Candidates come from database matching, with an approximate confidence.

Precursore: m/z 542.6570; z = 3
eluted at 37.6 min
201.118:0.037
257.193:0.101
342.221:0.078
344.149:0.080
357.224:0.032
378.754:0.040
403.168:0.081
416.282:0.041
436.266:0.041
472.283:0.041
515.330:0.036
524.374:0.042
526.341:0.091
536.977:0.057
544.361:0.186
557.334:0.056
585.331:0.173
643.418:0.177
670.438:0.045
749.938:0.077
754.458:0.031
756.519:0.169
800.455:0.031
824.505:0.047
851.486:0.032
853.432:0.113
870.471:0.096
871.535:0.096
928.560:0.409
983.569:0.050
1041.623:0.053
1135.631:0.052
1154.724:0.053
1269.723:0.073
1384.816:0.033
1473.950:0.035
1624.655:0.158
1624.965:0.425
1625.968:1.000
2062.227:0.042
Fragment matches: 416.282 is y3, 544.361 is y4, 643.418 is y5, 756.519 is y6, 378.754 is y6^2, 871.535 is y7, 436.266 is y7^2, 928.560 is y8, 1041.623 is y9, 1154.724 is y10, 1269.723 is y11, 1384.816 is y12, 357.224 is b3, 585.331 is b5, 870.471 is b8, 983.569 is b9, 526.341 is y4-H2O, 853.432 is b8-NH3, 557.334 is a5, 536.977 is prec-NH3^3, 1625.968 is prec, 344.149 is int(IDD)
Sequences that fit:
1) KIDDLIGDLVQRLK (near certain, 99%)
Modifications: none
Chemical formula: C72H128N20O22
Calculated mass: 1624.9512 Da
Intensity explained: 69%
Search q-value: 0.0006
Source protein: Bis(5'-adenosyl)-triphosphatase ENPP4 (ENPP4, Q9Y6X5)
Precursor neutral mass: 1624.949 Da
Stretches of unproven order: K1-I2, R12-K14

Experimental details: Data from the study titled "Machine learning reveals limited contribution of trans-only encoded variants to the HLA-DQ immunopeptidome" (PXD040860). Biological source: Homo sapiens. Recorded for this sample: run type: fraction series; strain: IHW09023; material: HLA-homozygous B lymphoblastoid cells; medium: RPMI with 15% fetal bovine serum and sodium pyruvate; extract: HLA-DQ-bound peptides (SPVL3 antibody affinity eluate); fraction: RP-HPLC fraction 26. Protease digestion: not performed. Recorded on TripleTOF 5600.